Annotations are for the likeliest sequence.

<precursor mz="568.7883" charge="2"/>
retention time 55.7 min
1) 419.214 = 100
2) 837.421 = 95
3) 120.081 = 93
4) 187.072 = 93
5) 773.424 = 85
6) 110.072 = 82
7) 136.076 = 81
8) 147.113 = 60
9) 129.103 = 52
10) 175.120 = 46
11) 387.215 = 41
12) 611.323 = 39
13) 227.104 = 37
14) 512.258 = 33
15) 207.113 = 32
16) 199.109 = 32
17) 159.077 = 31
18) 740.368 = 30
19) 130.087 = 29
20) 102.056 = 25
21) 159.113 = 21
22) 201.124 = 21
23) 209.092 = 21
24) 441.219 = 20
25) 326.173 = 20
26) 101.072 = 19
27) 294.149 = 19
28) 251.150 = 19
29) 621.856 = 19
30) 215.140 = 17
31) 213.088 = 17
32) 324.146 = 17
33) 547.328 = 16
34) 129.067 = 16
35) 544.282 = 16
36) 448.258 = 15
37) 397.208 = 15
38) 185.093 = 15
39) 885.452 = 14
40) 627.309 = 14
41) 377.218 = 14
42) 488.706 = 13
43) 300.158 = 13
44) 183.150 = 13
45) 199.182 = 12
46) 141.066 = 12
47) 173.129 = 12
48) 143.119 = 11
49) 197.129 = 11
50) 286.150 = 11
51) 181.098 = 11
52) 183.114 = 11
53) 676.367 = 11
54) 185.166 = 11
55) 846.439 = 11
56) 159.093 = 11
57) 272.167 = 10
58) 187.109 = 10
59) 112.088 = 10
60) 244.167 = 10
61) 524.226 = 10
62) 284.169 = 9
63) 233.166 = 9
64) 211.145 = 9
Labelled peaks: y7++ = 419.214, y7 = 837.421, F immonium = 120.081, b2 = 187.072, y7-CH4SO = 773.424, y1 = 147.113, y1-H2O = 129.103, y7-CH4SO++ = 387.215, y5 = 611.323, y4 = 512.258, a2 = 159.077, y6 = 740.368, y1-NH3 = 130.087, E immonium = 102.056, y3 = 441.219, int. PEV = 326.173, y2 = 294.149, y5-CH4SO = 547.328, int. PEVAF = 544.282, y4-CH4SO = 448.258, b4 = 397.208, y3-CH4SO = 377.218, b3 = 300.158, y6-CH4SO = 676.367
Sequences that fit:
1. GEIPEVAFM[Oxidation]K (confident, 99%)
Theoretical neutral mass: 1135.5583 Da
Error: +3.3 ppm
Backbone bonds with an ion: 8 of 9
Precursor neutral mass: 1135.562 Da
Order not shown by the fragments: G1-E2

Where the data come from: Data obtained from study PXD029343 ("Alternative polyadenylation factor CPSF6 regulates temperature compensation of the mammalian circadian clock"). This one is from Homo sapiens. Sample conditions: strain: U-2 OS; material: cells. Proteolytic enzyme: trypsin. Recorded with HCD fragmentation (instrument: Q Exactive HF).